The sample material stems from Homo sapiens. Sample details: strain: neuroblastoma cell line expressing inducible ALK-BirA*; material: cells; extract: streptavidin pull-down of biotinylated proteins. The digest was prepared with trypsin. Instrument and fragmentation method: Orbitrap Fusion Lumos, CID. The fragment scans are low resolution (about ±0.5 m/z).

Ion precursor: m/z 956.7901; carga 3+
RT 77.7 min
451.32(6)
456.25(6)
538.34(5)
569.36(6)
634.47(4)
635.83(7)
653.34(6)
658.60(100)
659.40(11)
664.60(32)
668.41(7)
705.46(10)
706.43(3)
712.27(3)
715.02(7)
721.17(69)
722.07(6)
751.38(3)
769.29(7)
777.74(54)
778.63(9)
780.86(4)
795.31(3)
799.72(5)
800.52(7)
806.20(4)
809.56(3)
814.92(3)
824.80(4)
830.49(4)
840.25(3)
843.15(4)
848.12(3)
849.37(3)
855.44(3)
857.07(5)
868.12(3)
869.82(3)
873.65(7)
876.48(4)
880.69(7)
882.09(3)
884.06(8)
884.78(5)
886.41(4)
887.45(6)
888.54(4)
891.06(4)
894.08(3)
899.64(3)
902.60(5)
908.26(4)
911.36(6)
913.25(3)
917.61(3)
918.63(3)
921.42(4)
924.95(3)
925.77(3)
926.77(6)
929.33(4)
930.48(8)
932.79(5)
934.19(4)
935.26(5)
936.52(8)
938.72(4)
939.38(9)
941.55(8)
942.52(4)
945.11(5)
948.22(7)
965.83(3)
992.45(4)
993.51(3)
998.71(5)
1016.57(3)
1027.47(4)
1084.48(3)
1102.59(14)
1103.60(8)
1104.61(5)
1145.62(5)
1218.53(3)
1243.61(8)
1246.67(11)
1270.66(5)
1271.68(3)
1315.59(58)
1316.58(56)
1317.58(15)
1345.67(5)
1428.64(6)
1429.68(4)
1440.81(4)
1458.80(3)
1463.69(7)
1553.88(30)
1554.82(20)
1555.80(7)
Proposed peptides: {"(tmtpro)-EAEAPAGGDPAGLLPPEWEEDEER": "99%"}
Modified residues: a TMTpro tag on the N-terminus
Theoretical neutral mass: 2867.3422 Da
Error: +2.2 ppm
Order not fixed by the main ion series: E1-E3, P5-G7, P10-A11, P16-E17, W18-R24
Annotation:
634.47  b3
658.60  y10++
664.60  b12++
705.46  b4
706.43  b4 isotope
721.17  b13++
777.74  b14++
884.06  y15++
930.48  b7
939.38  b17++
941.55  y16++
992.45  y7
1102.59  b9
1103.60  b9 isotope
1218.53  y9
1270.66  b11
1271.68  b11 isotope
1315.59  y10
1316.58  y10 isotope
1428.64  y11
1429.68  y11 isotope
1440.81  b13
1553.88  b14
1554.82  b14 isotope